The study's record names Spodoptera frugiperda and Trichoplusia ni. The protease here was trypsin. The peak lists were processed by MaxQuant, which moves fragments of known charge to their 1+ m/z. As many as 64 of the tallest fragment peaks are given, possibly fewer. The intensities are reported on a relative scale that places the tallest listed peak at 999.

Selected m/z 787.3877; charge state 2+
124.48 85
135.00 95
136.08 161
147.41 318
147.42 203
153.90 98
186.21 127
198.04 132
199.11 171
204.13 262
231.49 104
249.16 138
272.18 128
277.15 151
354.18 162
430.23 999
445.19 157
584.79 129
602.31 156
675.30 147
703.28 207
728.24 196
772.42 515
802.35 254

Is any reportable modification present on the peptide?
Yes, this peptide has carbamidomethylation on C4.

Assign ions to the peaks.
204.13 y2 +GK, 430.23 y4 +PE, 602.31 y6 +AT, 772.42 y8 +GI, 584.79 y11++ +C(+57.02)HV, 277.15 b2 +IY, 703.28 b5 +EC(+57.02)H, 802.35 b6 +V, 249.16 a2, 199.11 internal TP, 136.08 imm Y

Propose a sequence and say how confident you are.
IYEC(+57.02)HVGIATPEGK (0.99)

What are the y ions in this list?
y2, y4, y6, y8 and y11.

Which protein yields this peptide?
1,4-alpha-glucan branching enzyme (LOC118271698, A0A9R0ELT1, Spodoptera frugiperda), residues 184 to 197; number of other genes with the same peptide: 2.

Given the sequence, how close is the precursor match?
+0.1 ppm, based on a calculated m/z of 787.3876.

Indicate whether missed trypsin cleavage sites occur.
The peptide contains none.